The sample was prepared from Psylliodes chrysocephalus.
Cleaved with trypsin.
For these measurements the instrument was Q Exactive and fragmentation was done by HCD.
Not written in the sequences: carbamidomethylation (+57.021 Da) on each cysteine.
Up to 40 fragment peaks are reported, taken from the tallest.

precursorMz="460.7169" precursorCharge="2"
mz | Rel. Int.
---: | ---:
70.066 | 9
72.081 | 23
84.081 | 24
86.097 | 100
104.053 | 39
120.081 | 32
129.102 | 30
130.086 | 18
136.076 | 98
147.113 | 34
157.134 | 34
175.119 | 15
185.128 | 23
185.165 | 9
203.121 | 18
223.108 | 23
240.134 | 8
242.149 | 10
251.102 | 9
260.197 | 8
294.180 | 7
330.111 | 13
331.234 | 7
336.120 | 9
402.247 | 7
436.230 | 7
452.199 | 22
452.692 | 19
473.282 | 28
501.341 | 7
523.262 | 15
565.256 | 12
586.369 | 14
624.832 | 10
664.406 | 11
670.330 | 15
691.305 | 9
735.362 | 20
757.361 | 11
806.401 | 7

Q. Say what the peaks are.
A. {"y1 +R": 175.12, "y3 +FN": 436.23, "y4 +S": 523.26, "y5 +F": 670.33, "y6 +S": 757.36, "b2 +YS": 251.10, "a2": 223.11, "prec-NH3²⁺": 452.20, "imm F": 120.08, "imm Y": 136.08}

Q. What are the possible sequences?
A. YSFSFNR [99%]
Likely also present: LAGLMQMR/2 at m/z 460.25, with b2 185.13, b3 242.15, y4 565.26, y6 735.36, y7 806.40